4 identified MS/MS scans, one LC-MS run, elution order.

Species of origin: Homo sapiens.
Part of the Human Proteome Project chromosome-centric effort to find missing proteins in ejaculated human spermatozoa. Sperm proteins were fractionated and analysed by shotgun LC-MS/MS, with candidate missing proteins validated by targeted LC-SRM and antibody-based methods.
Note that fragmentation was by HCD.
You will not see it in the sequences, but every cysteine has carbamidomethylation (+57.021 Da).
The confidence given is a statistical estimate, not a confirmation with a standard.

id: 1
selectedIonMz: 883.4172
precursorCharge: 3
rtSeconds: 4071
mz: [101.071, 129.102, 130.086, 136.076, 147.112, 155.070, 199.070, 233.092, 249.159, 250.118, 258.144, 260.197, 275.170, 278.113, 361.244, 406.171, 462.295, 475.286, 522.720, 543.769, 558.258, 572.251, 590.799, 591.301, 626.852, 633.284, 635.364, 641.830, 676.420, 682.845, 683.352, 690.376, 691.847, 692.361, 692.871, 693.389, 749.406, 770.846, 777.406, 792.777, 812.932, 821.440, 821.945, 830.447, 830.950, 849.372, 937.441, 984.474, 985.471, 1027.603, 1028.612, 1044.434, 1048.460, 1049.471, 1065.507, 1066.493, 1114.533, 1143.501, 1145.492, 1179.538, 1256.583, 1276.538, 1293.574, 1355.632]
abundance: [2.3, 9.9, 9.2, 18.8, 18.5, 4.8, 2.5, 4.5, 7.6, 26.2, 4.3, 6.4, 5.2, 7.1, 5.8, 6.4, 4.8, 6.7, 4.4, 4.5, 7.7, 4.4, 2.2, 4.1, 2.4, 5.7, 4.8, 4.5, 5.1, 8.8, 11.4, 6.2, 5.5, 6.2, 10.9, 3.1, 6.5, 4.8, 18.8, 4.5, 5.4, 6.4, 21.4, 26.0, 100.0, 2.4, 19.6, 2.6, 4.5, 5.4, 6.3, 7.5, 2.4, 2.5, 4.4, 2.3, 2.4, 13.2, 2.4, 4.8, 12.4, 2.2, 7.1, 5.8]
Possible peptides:
* NYQDSLGHEVIVNNQCSTNSLQK	0.99
Modifications: only the fixed ones
Precursor mass error: +0.0 ppm
Cleavages seen: 13 of 22
Peak annotations:
y1: 147.112
y2: 275.170
y4: 475.286
y6: 690.376
y7: 777.406
y8: 937.441
y10: 1179.538
y11: 1293.574
b2: 278.113
b3: 406.171
b9: 1044.434
b9²⁺: 522.720
b10: 1143.501
b10²⁺: 572.251
b11: 1256.583
y1-H2O: 129.102
y1-NH3: 130.086
y2-NH3: 258.144
y9-NH3: 1048.460
a2: 250.118
imm. Q: 101.071
imm. Y: 136.076
y9-NH3 iso1: 1049.471

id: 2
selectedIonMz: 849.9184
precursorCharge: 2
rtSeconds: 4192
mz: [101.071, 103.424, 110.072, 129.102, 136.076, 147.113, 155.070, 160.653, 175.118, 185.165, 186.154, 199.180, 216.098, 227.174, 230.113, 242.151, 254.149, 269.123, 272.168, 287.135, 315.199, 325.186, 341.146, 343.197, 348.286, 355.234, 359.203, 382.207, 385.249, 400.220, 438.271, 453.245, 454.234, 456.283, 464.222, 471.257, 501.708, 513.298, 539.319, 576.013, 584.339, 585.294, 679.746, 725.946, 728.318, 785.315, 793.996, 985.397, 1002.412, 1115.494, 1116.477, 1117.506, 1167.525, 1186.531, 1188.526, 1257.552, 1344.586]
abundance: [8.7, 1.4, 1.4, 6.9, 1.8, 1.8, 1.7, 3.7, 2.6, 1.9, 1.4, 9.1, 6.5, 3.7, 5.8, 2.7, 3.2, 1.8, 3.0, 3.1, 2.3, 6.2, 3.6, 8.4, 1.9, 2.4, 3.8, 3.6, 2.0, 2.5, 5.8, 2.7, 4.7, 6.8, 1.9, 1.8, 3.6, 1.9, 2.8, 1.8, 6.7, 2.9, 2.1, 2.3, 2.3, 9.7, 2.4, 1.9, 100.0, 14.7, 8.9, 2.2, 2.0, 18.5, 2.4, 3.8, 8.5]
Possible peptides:
* ILQSAALPCCPESPR	0.99
Modifications: only the fixed ones
Precursor mass error: -0.4 ppm
Cleavages seen: 10 of 14
Peak annotations:
y1: 175.118
y2: 272.168
y3: 359.203
y5: 585.294
y8: 1002.412
y8²⁺: 501.708
y9: 1115.494
y10: 1186.531
y11: 1257.552
y12: 1344.586
b2: 227.174
b3: 355.234
b5: 513.298
b6: 584.339
y8-NH3: 985.397
a2: 199.180
internal-QS: 216.098
internal-SAA: 230.113
internal-LQ: 242.151
internal-QSA-H2O: 269.123
internal-QSA: 287.135
internal-SAAL: 343.197
internal-LQSA: 400.220
imm. Q: 101.071

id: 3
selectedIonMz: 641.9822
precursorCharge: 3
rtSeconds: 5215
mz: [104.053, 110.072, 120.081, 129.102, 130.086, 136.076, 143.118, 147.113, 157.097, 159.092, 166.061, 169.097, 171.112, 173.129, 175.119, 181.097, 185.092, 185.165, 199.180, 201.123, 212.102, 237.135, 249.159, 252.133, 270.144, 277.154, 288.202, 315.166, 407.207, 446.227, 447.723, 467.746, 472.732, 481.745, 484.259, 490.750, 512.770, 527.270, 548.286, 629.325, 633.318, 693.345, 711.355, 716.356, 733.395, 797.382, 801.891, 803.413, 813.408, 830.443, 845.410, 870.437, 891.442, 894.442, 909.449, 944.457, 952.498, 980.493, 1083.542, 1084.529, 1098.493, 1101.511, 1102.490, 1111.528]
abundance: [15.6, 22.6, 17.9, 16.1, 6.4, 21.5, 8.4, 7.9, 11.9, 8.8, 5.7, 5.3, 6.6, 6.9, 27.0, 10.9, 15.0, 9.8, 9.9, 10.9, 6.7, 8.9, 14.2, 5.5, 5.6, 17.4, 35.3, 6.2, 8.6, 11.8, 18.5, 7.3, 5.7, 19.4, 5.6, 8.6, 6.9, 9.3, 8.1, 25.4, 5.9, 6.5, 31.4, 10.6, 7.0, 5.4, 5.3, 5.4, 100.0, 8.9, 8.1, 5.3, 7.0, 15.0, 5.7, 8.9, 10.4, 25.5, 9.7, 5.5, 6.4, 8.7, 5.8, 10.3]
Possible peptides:
* RWPSPSPTAMPSPEDLR	0.99
Modifications: none
Precursor mass error: -3.2 ppm
Cleavages seen: 9 of 16
Peak annotations:
y1: 175.119
y2: 288.202
y5: 629.325
y5²⁺: 315.166
y6: 716.356
y7: 813.408
y7²⁺: 407.207
y8: 944.457
y8²⁺: 472.732
b4: 527.270
b6: 711.355
b8: 909.449
b9: 980.493
b9²⁺: 490.750
b10: 1111.528
b6-H2O: 693.345
b8-H2O: 891.442
b8-H2O²⁺: 446.227
b9-H2O²⁺: 481.745
a9: 952.498
a10: 1083.542
internal-PS-CO: 157.097
internal-PS: 185.092
internal-PTA-H2O: 252.133
internal-PTA: 270.144
imm. M: 104.053
imm. W: 159.092

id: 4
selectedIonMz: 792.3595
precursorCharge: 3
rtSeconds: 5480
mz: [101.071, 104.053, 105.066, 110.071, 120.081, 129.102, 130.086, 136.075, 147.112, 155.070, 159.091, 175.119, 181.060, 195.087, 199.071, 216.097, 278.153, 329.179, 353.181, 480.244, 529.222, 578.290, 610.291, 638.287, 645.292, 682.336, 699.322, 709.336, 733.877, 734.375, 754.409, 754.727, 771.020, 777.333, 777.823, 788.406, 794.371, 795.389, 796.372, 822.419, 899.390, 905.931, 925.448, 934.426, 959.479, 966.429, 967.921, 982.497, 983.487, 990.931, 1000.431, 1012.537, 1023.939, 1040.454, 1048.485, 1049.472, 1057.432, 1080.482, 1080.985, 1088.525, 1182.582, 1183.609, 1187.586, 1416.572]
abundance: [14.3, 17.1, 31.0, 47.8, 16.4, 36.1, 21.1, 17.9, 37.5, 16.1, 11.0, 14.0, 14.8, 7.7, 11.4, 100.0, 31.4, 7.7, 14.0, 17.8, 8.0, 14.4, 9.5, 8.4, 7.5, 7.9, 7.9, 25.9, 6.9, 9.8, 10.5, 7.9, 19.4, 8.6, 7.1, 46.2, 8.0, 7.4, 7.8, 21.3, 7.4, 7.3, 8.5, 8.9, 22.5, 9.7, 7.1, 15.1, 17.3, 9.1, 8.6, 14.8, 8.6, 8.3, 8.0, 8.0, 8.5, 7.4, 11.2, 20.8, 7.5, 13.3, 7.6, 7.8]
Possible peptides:
* SQIDGHM[Oxidation]SGQMVEHLMNSVMK	0.98
Modifications: oxidation on M7
Precursor mass error: +1.2 ppm
Cleavages seen: 13 of 20
Peak annotations:
y1: 147.112
y2: 278.153
y5: 578.290
y6: 709.336
y7: 822.419
y8: 959.479
y8²⁺: 480.244
y9: 1088.525
y10: 1187.586
y17²⁺: 966.429
y18²⁺: 1023.939
y19²⁺: 1080.482
b2: 216.097
b3: 329.179
b6: 638.287
b10: 1057.432
b10²⁺: 529.222
b13: 1416.572
b14²⁺: 777.333
b16²⁺: 899.390
b19²⁺: 1049.472
y1-H2O: 129.102
y1-NH3: 130.086
y17-CH4SO²⁺: 934.426
y19-CH4SO²⁺: 1048.485
b2-NH3: 199.071
b18-H2O²⁺: 990.931
b19-H2O²⁺: 1040.454
a6: 610.291
p-CH4SO³⁺: 771.020
internal-GH: 195.087
imm. Q: 101.071
imm. M: 104.053
imm. H: 110.071
y19²⁺ iso1: 1080.985